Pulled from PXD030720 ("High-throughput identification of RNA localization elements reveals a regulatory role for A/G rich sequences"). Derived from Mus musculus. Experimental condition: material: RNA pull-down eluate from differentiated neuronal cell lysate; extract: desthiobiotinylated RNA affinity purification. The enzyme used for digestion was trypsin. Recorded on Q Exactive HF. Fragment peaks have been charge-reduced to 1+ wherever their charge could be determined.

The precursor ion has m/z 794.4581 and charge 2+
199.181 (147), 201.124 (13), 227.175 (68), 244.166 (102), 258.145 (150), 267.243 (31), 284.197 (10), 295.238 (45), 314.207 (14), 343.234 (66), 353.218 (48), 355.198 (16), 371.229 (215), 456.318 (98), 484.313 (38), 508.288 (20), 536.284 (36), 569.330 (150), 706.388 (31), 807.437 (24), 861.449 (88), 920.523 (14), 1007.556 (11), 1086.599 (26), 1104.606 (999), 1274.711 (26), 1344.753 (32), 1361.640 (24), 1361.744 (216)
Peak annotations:
y2 +PK 244.166
y5 +PVE 569.330
y6 +H 706.388
y7 +T 807.437
y8 +L 920.523
y9 +S 1007.556
y10 +P 1104.606
y12 +GL 1274.711
y13 +S 1361.744
b2 +LI 227.175
b3 +S 314.207
b4 +G 371.229
b5 +L 484.313
b13 1344.753
y3-H2O 355.198
y10-H2O 1086.599
b4-H2O 353.218
a2 199.181
a4 343.234
a5 456.318
int(IS) 201.124
int(ISG) 258.145
int(PSLTH) 536.284
Putative IDs:
1. LISGLPSLTHPVEPK, probability 99%
Mods: none | Formula: C73H122N18O21 | Calculated mass: 1586.9032 Da | Intensity explained: 92% | Protein's organism: Mus musculus